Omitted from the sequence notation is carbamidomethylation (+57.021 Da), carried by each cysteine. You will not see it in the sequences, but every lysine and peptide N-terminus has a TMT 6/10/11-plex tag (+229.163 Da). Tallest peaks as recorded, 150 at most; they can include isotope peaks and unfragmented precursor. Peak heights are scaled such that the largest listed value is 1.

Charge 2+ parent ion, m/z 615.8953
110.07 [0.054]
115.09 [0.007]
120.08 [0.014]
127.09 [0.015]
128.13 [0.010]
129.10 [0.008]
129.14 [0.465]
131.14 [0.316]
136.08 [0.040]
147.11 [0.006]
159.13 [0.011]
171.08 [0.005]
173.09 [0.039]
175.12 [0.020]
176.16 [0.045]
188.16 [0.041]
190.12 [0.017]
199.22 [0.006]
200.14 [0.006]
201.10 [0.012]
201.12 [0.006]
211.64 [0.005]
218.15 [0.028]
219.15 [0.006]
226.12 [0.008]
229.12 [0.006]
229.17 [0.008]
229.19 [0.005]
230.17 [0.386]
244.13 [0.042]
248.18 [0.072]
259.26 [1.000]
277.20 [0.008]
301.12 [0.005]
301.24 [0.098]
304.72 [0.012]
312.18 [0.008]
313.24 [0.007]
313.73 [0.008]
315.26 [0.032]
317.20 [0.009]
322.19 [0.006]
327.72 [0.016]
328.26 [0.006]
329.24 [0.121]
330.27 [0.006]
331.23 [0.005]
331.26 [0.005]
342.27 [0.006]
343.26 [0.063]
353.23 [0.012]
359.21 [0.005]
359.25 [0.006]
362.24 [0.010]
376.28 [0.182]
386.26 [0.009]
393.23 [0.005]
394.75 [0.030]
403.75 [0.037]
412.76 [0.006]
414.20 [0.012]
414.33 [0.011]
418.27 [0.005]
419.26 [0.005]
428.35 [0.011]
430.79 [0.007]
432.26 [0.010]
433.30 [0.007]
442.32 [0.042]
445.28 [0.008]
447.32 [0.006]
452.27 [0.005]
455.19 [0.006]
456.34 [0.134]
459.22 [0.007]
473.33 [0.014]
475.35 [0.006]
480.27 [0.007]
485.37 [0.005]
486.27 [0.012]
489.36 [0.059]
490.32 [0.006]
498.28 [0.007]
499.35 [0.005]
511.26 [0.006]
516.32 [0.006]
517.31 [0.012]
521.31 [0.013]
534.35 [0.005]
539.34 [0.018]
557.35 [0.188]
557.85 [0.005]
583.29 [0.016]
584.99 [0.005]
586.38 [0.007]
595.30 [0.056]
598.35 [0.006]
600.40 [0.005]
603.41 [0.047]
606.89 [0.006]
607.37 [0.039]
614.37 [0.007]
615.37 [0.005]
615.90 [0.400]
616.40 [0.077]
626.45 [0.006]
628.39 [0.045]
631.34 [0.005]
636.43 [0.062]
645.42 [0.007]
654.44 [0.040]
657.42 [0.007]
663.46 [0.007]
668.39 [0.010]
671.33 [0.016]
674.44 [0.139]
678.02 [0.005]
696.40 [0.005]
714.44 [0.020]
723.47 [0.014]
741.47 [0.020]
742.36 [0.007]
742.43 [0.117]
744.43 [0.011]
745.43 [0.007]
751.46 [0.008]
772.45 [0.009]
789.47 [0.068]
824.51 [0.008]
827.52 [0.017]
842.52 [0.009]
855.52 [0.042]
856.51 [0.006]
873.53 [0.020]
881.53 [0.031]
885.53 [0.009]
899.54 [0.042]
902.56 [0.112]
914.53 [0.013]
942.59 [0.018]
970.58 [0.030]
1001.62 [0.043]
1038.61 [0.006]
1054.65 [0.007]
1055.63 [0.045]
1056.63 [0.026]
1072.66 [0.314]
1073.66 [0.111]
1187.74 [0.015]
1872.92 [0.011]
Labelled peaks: y1 +K at 376.28, y2 +I at 489.36, y3 +N at 603.41, y4 +A at 674.44, y5 +D at 789.47, y6 +L at 902.56, b1 +V at 329.24, b2 +L at 442.32, b3 +D at 557.35, b4 +A at 628.39, b5 +N at 742.43, b6 +I at 855.52, y1-NH3 at 359.25, y3-NH3 at 586.38, y4-NH3 at 657.42, y5-NH3 at 772.45, y6-NH3 at 885.53, b3-H2O at 539.34, a1 at 301.24, a2 at 414.33, a4 at 600.40, a5 at 714.44, a6 at 827.52, prec-H2O++ at 606.89, prec++ at 615.90, int DAN at 301.12, int LDAN at 414.20, intact tag at 230.17, tag reporter at 128.13, tag reporter at 129.14, tag reporter at 131.14, prec++ iso1 at 616.40
Best hit: VLDANIK
Match confidence: firm
Modifications: only the fixed ones
Chemical formula: C50[13C]8H101N11[15N]2O15
Calculated monoisotopic mass: 1229.7749 Da
Precursor error: +0.9 ppm
Share of listed intensity explained: 48%
Bond coverage: 6 of 6
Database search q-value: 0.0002
Order not shown by the fragments: none

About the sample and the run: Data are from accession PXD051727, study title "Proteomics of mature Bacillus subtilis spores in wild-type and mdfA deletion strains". Derived from Bacillus subtilis PY79. The sample: strain: PY79; material: mature spores; extract: high pH reversed-phase peptide fraction; fraction: 4. The protease used was trypsin. These spectra were measured on Orbitrap Fusion.